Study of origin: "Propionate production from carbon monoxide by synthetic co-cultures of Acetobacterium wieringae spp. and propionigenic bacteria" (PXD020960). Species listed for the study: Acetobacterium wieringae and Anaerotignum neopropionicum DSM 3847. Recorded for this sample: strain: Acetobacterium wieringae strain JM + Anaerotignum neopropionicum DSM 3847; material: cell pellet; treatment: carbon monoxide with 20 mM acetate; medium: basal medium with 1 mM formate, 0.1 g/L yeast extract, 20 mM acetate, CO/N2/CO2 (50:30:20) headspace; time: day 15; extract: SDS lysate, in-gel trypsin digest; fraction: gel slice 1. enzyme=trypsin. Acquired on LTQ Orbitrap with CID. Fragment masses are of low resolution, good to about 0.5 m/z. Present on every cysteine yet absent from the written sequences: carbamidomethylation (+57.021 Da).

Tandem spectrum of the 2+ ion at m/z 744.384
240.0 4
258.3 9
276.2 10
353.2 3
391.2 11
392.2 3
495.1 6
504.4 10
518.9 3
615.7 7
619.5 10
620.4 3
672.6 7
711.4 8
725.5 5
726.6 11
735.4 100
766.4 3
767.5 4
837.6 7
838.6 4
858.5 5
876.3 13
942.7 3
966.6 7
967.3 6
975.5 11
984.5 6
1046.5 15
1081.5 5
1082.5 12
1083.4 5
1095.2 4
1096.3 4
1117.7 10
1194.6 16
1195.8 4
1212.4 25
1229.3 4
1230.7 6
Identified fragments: 240.0 b2-H2O; 258.3 b2; 276.2 y2; 353.2 b3-H2O; 391.2 y3; 392.2 y3 13C; 495.1 b5-H2O; 504.4 y4; 619.5 y5; 620.4 y5 13C; 735.4 parent-H2O++; 858.5 y7-H2O; 876.3 y7; 966.6 b9-H2O; 975.5 y8; 984.5 b9; 1046.5 y9; 1117.7 y10; 1194.6 b11-H2O; 1195.8 b11-H2O 13C; 1212.4 b11; 1230.7 y11
What it could be:
1) EQLAAVEKDLDEK	very high, 99%
Formula: C63H106N16O25; Monoisotopic mass: 1486.7515 Da; Share of listed intensity explained: 74%; Bonds covered: 9 of 12; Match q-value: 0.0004; Protein: phosphoglucomutase (alpha-D-glucose-1,6-bisphosphate-dependent) (pgcA, A0A136WHB8); Species: Anaerotignum neopropionicum